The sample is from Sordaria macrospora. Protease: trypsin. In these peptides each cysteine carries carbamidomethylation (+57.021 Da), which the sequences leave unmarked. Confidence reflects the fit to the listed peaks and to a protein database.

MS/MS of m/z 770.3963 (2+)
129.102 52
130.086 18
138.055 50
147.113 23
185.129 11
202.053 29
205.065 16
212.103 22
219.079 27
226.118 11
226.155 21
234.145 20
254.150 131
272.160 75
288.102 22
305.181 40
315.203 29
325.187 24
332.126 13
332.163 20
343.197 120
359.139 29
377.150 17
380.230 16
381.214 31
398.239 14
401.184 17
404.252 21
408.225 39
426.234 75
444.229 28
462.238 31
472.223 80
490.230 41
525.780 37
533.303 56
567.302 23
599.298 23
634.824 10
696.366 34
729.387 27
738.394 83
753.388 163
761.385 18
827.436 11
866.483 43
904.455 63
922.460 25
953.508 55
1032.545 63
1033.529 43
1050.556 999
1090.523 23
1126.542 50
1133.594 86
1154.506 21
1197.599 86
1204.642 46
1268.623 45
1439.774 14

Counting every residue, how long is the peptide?
The peptide is 15 residues long.

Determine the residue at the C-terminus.
Lysine (K).

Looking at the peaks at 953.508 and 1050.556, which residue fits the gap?
Here the gap is 97.048, a match for proline (P) with its residue mass of 97.053.

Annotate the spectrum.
{"y1": 147.113, "y5": 533.303, "y6": 696.366, "y7": 753.388, "y8": 866.483, "y9": 953.508, "y10": 1050.556, "y10(2+)": 525.780, "y11": 1197.599, "y11(2+)": 599.298, "y12": 1268.623, "y12(2+)": 634.824, "b3": 272.160, "b4": 343.197, "b5": 490.230, "y1-18": 129.102, "y1-17": 130.086, "y10-18": 1032.545, "y10-17": 1033.529, "y11-64": 1133.594, "y11-64(2+)": 567.302, "b3-18": 254.150, "b4-18": 325.187, "b5-64": 426.234, "b5-18": 472.223, "a4": 315.203, "a5": 462.238, "precursor-64(2+)": 738.394, "precursor-18(2+)": 761.385, "int(LA)": 185.129, "int(AM[Oxidation])": 219.079, "int(M[Oxidation]PS)": 332.126, "int(LAM[Oxidation])": 332.163}

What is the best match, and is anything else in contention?
#1 GTLAM[Oxidation]PSIGYGSNKK (firm, 99%)

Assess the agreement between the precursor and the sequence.
The deviation from the calculated m/z of 770.3954 is +1.1 ppm.

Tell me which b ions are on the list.
b3, b4 and b5.

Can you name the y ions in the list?
y1, y5, y6, y7, y8, y9, y10, y11 and y12.

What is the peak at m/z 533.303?
That's y5 at m/z 533.303, in other words the last 5 residues (GSNKK), charge 1+.